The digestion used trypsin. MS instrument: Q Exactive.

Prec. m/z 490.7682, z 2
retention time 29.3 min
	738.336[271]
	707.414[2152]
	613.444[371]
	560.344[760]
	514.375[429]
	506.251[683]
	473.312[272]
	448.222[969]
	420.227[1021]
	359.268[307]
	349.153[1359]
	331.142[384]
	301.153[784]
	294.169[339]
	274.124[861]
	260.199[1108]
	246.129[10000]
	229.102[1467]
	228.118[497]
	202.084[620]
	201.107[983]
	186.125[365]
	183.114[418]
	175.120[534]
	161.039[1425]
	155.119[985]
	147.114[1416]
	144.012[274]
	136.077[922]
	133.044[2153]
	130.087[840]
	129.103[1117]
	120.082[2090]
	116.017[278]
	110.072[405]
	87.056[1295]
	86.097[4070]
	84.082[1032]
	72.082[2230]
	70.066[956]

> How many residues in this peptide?
Peptide length = 8 residues.

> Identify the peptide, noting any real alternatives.
- C(cam)IFSNVLK: 0.90

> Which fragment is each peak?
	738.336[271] [?]
	707.414[2152] [y6]
	613.444[371] [?]
	560.344[760] [y5]
	514.375[429] [?]
	506.251[683] [?]
	473.312[272] [y4]
	448.222[969] [internal FSNV]
	420.227[1021] [?]
	359.268[307] [y3]
	349.153[1359] [internal FSN]
	331.142[384] [internal FSN-H2O]
	301.153[784] [internal SNV]
	294.169[339] [?]
	274.124[861] [b2]
	260.199[1108] [y2]
	246.129[10000] [a2]
	229.102[1467] [?]
	228.118[497] [?]
	202.084[620] [internal SN]
	201.107[983] [?]
	186.125[365] [?]
	183.114[418] [?]
	175.120[534] [?]
	161.039[1425] [?]
	155.119[985] [?]
	147.114[1416] [y1]
	144.012[274] [?]
	136.077[922] [?]
	133.044[2153] [a1]
	130.087[840] [y1-NH3]
	129.103[1117] [y1-H2O]
	120.082[2090] [imm(F)]
	116.017[278] [?]
	110.072[405] [?]
	87.056[1295] [imm(N)]
	86.097[4070] [imm(L/I)]
	84.082[1032] [imm(K-NH3)]
	72.082[2230] [imm(V)]
	70.066[956] [?]